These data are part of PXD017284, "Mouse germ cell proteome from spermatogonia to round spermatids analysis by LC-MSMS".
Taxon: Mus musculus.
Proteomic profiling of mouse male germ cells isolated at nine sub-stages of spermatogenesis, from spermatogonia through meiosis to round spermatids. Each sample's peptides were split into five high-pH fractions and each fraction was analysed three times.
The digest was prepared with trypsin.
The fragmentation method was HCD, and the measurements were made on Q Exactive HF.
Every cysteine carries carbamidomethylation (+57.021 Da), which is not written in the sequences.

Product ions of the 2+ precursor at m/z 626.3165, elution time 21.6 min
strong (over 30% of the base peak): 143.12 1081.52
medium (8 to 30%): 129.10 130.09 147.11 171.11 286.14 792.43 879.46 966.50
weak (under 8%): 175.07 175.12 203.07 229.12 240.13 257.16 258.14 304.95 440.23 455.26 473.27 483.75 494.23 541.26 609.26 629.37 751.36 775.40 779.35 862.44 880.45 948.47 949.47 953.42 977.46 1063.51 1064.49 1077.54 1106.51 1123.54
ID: GIDSSYRPTQK, 99%
Mods: none | Mass error: -5.6 ppm | Backbone bonds with an ion: 8 of 10 | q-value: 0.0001 | Species: Mus musculus | Measured neutral mass: 1250.618 Da | Residues the ladder does not order: G1-I2, P8-T9
Assignments:
| m/z | ion |
|---|---|
| 129.10 | y(1)-H2O |
| 130.09 | y(1)-NH3 |
| 143.12 | a(2) |
| 147.11 | y(1) |
| 171.11 | b(2) |
| 175.07 | int. SS |
| 203.07 | int. DS |
| 229.12 | int. ID |
| 257.16 | y(2)-H2O |
| 258.14 | a(3) |
| 286.14 | b(3) |
| 440.23 | y(7) 2+ |
| 455.26 | y(4)-H2O |
| 473.27 | y(4) |
| 483.75 | y(8) 2+ |
| 494.23 | int. SSYR |
| 541.26 | y(9) 2+ |
| 629.37 | y(5) |
| 775.40 | y(6)-NH3 |
| 792.43 | y(6) |
| 862.44 | y(7)-NH3 |
| 879.46 | y(7) |
| 949.47 | y(8)-NH3 |
| 966.50 | y(8) |
| 977.46 | b(9) |
| 1063.51 | y(9)-H2O |
| 1064.49 | y(9)-NH3 |
| 1081.52 | y(9) |